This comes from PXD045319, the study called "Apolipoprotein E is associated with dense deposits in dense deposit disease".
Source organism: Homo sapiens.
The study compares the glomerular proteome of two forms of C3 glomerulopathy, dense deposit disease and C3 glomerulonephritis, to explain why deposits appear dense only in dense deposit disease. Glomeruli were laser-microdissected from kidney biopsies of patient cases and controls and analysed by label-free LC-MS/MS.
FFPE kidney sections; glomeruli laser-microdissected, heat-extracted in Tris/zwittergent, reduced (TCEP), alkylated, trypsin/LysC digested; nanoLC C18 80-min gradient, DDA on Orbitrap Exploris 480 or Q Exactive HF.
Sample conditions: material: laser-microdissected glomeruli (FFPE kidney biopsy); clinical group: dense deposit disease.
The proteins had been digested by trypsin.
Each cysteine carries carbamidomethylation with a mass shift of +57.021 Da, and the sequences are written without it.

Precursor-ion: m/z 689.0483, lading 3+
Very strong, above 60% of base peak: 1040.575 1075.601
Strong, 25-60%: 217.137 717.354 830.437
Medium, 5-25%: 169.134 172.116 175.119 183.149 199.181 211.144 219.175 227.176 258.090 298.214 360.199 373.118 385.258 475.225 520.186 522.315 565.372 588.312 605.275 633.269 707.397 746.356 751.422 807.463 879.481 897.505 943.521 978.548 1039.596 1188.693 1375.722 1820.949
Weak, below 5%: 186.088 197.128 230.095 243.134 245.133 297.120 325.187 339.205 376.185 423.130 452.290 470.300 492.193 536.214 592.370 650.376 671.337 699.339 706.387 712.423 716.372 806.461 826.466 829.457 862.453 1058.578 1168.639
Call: IIAATIENAQPILQ(deam)IDNAR (0.99)
PTMs: deamidation on Q14
Molecular formula: C90H153N25O30
Error: +0.8 ppm
Explained intensity: 45%
Backbone bonds with an ion: 14 of 18
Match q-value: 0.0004
Protein match: Keratin, type I cytoskeletal 16 (KRT16, P08779)
Protein positions: 178-196
Species: Homo sapiens
Neutral mass: 2064.123 Da
Annotation:
175.119 → y1
360.199 → y3
475.225 → y4
588.312 → y5
717.354 → y6
830.437 → y7
943.521 → y8
1040.575 → y9
1168.639 → y10
227.176 → b2
298.214 → b3
470.300 → b5
712.423 → b7
826.466 → b8
897.505 → b9
699.339 → y6-H2O
1820.949 → y17-H2O
452.290 → b5-H2O
565.372 → b6-H2O
199.181 → a2
183.149 → int PI-CO
186.088 → int NA
211.144 → int PI
243.134 → int IE
339.205 → int QPI